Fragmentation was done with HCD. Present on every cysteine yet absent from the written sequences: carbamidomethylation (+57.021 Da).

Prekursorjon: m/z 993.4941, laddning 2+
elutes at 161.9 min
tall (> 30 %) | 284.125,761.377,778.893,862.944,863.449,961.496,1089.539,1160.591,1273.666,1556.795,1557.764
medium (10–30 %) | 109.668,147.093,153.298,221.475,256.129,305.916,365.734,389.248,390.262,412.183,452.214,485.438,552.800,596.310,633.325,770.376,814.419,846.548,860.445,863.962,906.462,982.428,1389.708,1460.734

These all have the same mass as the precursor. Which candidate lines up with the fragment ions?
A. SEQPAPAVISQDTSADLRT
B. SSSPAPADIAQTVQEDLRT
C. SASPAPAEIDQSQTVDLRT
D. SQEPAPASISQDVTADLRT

Option B: SSSPAPADIAQTVQEDLRT. Matching the b and y ions to the spectrum gives 1 for A, 13 for B, 1 for C and 1 for D.

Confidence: 99%
Fragment matches: 389.248 y3; 633.325 y5; 761.377 y6; 860.445 y7; 961.496 y8; 1089.539 y9; 1160.591 y10; 1273.666 y11; 1556.795 y14; 778.893 y14 2+; 814.419 y15 2+; 862.944 y16 2+; 906.462 y17 2+; 770.376 y14-NH3 2+; 412.183 b5-H2O; 256.129 SPA internal; 284.125 PAD internal; 452.214 PAPAD internal; 863.449 y16 2+ isotope